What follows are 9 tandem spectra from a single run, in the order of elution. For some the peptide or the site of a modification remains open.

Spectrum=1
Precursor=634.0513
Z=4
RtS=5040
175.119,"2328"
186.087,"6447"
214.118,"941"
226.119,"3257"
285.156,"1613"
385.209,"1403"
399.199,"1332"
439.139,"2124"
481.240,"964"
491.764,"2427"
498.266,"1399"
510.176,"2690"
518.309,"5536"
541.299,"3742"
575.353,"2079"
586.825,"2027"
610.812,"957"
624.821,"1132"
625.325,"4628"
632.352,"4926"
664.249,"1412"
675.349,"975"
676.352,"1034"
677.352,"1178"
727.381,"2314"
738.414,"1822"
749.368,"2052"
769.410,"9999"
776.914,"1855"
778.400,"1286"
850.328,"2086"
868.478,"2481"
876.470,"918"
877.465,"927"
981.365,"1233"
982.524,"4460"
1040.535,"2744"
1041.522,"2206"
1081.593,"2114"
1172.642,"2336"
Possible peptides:
* C[Pyro-carbamidomethyl]GTHAPGWMVGSHPSLHYSLVTR: more likely than not, 70%
* another sequence or form: less likely, 30%
Peak assignments: y1 175.119, y5 575.353, y6 738.414, y10 1172.642, y10(2+) 586.825, y13(2+) 727.381, y14(2+) 776.914, y18(3+) 675.349, b4 439.139, b5 510.176, b7 664.249, b8 850.328, b9 981.365, internal-APG 226.119

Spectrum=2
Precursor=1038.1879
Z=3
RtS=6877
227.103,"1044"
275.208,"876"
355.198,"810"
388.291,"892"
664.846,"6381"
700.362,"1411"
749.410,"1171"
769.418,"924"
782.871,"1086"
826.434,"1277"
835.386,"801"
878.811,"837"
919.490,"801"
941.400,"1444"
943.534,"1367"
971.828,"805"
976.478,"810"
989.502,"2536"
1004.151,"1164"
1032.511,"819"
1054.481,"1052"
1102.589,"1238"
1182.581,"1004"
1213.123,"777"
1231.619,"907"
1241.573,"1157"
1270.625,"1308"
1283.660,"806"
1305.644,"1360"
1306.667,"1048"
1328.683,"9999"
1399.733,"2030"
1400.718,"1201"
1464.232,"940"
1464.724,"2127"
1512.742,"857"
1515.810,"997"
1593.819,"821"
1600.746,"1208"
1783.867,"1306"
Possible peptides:
* ALSTEADFYDKLASSLAPEIYGHEDIKK via the M+1 peak: almost certain, 99%
Modifications: none
Bonds covered: 14 of 27
Source protein: DNA replication licensing factor MCM7 (MCM7, A7SEF9)
Position in protein: 325-352
Residues the ladder does not order: A1-L2, S3-E5, A6-F8, Y9-K11, L12-S14, S15-L16, H23-D25
Peak assignments: y2 275.208, y3 388.291, y6 769.418, y7 826.434, y8 989.502, y9 1102.589, y10 1231.619, y11 1328.683, y11(2+) 664.846, y12 1399.733, y12(2+) 700.362, y23(2+) 1305.644, y26(2+) 1464.232, y26(3+) 976.478, b8 835.386, b11 1241.573, b14 1512.742, b17 1783.867, b4-H2O 355.198, internal-PE 227.103, y26(2+) 13C 1464.724

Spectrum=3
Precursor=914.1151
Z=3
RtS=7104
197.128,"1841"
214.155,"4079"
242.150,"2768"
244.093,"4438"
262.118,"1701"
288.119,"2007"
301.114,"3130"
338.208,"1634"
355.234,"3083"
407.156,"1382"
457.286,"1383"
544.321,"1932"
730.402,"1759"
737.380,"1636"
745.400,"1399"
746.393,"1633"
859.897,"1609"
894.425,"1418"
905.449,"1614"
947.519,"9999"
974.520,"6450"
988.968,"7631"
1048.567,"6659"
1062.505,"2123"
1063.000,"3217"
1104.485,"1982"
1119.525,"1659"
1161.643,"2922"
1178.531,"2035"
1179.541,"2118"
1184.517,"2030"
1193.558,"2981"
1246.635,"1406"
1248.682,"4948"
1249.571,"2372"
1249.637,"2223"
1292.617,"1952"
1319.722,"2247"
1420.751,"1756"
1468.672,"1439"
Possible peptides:
* QLLFNFPADQMTSSGQPFWSGPKR via the M+1 peak: highly likely, 90%
Modifications: none
Bonds covered: 10 of 23
Source protein: E1 ubiquitin-activating enzyme (NEMVEDRAFT_v1g129964, A7SSG6)
Position in protein: 674-697
Residues the ladder does not order: Q1-L2, P7-S13, S14-Q16, P17-F18, G21-R24
Peak assignments: y4 457.286, y5 544.321, y6 730.402, y8 974.520, y11 1246.635, y18(2+) 988.968, y19(2+) 1062.505, y20(2+) 1119.525, b2 242.150, b3 355.234, b3-NH3 338.208, b6-H2O 745.400, b6-NH3 746.393, a2 214.155, y19(2+) 13C 1063.000

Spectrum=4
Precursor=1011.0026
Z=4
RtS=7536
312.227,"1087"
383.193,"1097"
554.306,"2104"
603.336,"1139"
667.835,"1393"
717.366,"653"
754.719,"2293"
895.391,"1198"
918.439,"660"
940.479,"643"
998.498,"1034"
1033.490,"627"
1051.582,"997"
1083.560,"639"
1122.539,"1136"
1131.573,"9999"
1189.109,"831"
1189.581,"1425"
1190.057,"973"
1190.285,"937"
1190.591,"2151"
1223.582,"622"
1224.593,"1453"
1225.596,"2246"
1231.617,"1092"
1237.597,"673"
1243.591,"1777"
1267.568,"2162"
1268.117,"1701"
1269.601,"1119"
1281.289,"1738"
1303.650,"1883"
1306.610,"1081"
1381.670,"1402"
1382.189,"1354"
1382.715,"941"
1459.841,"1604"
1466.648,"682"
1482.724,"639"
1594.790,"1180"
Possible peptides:
* VVIC[Carbamidomethyl]GGGNGAHALAGVASADPGIDVSVLTLYADEADRWNK via the M+2 peak: more likely than not, 75%
* VVIC[Carbamidomethyl]GGGN[Deamidated]GAHALAGVASADPGIDVSVLTLYADEADRWNK via the M+1 peak: less likely, 15%
Source protein: Opine dehydrogenase domain-containing protein (NEMVEDRAFT_v1g179381, A7RLH1)
Position in protein: 7-46
Peak assignments (top candidate): y4 603.336, y7 918.439, y10 1267.568, y13 1594.790, y16(2+) 940.479, y20(2+) 1131.573, y20(3+) 754.719, y22(2+) 1224.593, y23(2+) 1268.117, y24(2+) 1303.650, y26(2+) 1381.670, b3 312.227, b15(2+) 667.835, b16(2+) 717.366, b13-NH3 1189.581, internal-DPGI 383.193, b13-NH3 13C 1190.591

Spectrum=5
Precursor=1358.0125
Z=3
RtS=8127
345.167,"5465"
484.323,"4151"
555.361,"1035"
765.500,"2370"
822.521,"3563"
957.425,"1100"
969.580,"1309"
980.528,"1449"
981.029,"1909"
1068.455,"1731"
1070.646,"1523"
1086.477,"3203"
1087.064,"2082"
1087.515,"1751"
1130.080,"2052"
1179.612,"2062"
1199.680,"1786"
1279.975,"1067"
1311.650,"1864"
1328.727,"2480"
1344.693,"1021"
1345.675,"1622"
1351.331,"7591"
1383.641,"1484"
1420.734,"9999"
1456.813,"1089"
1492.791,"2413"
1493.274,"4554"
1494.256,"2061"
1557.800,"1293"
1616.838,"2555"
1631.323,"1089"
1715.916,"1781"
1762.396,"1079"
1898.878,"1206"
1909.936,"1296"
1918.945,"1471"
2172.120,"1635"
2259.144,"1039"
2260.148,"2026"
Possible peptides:
* HPQGENFFEPTVLTDVSPDMLVC[Carbamidomethyl]KEETFGPLAPLVR via the M+2 peak: almost certain, 99%
Modifications: carbamidomethylation on C23
Bonds covered: 19 of 35
Source protein: Succinate-semialdehyde dehydrogenase (NEMVEDRAFT_v1g162370, A7RT61)
Position in protein: 365-400
Residues the ladder does not order: P2-F8, P10-V12, L13-D15, P18-D19, M20-L21, P30-L31, P33-R36
Peak assignments: y4 484.323, y5 555.361, y7 765.500, y8 822.521, y9 969.580, y10 1070.646, y11 1199.680, y12 1328.727, y13 1456.813, y14 1616.838, y15 1715.916, y17(2+) 980.528, y19 2172.120, y20 2259.144, y20(2+) 1130.080, y21(2+) 1179.612, y27(2+) 1492.791, y35(3+) 1311.650, b8 957.425, b9 1086.477, b12 1383.641, b17 1898.878, y34-NH3(2+) 1909.936, b3-H2O 345.167, b9-H2O 1068.455, p-H2O(3+) 1351.331, y17(2+) 13C 981.029, y20 13C 2260.148

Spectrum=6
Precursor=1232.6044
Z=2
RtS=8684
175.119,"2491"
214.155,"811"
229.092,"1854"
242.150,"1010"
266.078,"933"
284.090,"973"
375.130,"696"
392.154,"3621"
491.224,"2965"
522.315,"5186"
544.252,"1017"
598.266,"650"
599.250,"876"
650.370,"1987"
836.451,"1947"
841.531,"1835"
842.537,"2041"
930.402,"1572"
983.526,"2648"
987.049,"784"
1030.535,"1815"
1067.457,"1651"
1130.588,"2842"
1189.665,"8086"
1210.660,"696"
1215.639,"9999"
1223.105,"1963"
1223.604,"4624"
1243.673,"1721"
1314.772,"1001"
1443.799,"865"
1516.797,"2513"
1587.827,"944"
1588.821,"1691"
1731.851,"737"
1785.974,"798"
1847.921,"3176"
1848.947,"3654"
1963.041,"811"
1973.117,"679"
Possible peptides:
* QLMENPYAC[Carbamidomethyl]LLFFWQPLHR via the M+1 peak: highly likely, 95%
Modifications: carbamidomethylation on C9
Bonds covered: 11 of 18
Source protein: pyridoxal 5'-phosphate synthase (NEMVEDRAFT_v1g80869, A7RG83)
Position in protein: 82-100
Residues the ladder does not order: Q1-L2, M3-N5, P6-Y7, C9-L10, P16-H18
Peak assignments: y1 175.119, y4 522.315, y5 650.370, y6 836.451, y7 983.526, y8 1130.588, y9 1243.673, y11 1516.797, y12 1587.827, y14 1847.921, b2 242.150, b5-H2O 598.266, b5-NH3 599.250, b8-NH3 930.402, a2 214.155, p-H2O(2+) 1223.105, p-NH3(2+) 1223.604, internal-MEN 375.130, y12 13C 1588.821

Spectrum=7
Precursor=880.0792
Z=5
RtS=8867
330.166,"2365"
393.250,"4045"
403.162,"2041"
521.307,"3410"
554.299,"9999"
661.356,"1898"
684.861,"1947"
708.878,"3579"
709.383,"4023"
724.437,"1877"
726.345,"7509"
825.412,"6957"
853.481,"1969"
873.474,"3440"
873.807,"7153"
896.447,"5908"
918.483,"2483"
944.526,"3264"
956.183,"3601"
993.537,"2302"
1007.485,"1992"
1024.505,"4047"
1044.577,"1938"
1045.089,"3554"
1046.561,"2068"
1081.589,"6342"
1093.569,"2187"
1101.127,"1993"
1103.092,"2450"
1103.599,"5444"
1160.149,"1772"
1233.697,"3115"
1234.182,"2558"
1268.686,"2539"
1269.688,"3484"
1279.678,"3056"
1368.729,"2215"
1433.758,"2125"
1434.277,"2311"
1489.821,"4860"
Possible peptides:
* IDTLAFLGSILSQHSPQVFHPHVQVLLPPVVQAVGDPFYK via the M+2 peak: about even, 45%
* another sequence or form: about even, 55%
Peak assignments: y4 554.299, y6 726.345, y7 825.412, y8 896.447, y9 1024.505, y13(2+) 708.878, b3 330.166, b6 661.356, b9 918.483, b27(2+) 1489.821, b27(3+) 993.537, y9-NH3 1007.485, y19-H2O(2+) 1044.577, y19-NH3(2+) 1045.089, internal-PPVV 393.250, internal-PPVVQ 521.307, y13(2+) 13C 709.383

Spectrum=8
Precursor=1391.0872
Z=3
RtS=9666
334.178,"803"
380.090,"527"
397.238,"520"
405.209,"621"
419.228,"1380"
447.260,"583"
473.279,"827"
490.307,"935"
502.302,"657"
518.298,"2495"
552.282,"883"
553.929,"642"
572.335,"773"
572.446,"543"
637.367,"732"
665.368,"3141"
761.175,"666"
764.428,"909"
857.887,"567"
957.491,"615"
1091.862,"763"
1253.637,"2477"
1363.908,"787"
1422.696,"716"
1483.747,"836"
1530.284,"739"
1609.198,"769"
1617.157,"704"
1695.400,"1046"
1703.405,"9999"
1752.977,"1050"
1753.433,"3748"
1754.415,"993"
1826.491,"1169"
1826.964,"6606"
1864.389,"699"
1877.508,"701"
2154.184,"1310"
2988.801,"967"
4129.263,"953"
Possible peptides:
* ALAYVFVPSNVIAEYVLSSRPVQWIIPHIVSEEDLSK via the M+2 peak: about even, 55%
* another sequence or form: about even, 45%
Peak assignments: y11 1253.637, y30(2+) 1703.405, b4 419.228, b5 518.298, b6 665.368, b7 764.428, a6 637.367, internal-AYV 334.178, internal-LAYV 447.260

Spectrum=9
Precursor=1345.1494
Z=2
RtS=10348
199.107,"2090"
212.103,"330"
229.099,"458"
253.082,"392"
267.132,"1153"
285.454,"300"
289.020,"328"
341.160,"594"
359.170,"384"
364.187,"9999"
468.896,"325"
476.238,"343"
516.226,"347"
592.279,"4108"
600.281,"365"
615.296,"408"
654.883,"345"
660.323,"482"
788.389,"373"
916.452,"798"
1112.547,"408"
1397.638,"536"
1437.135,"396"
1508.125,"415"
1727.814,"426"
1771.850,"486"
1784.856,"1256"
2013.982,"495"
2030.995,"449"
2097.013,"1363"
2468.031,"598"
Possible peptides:
* WTAMAVMLC[Carbamidomethyl]LLENHTPNIPMPTF via the M+2 peak: more likely than not, 75%
* WTAMAVMLC[Carbamidomethyl]LLEN[Deamidated]HTPNIPMPTF via the M+1 peak: less likely, 10%
* another sequence or form: less likely, 15%
Source protein: ornithine carbamoyltransferase (NEMVEDRAFT_v1g182282, A7RV06)
Position in protein: 347-369
Peak assignments (top candidate): y2 267.132, y3 364.187, y5 592.279, y8 916.452, y12 1397.638, b3 359.170, b6 660.323, b15 1771.850, b3-H2O 341.160, internal-TP 199.107, internal-PN 212.103, internal-PM 229.099

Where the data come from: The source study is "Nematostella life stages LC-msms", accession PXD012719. Derived from Nematostella vectensis. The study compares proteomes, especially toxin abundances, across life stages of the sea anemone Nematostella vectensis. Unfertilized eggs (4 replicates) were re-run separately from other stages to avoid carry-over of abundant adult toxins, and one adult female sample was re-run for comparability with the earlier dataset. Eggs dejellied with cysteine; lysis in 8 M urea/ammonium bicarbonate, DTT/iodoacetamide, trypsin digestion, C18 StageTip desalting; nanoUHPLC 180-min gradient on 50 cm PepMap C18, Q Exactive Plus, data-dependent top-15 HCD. Enzyme: trypsin. Peptide fragmentation: HCD.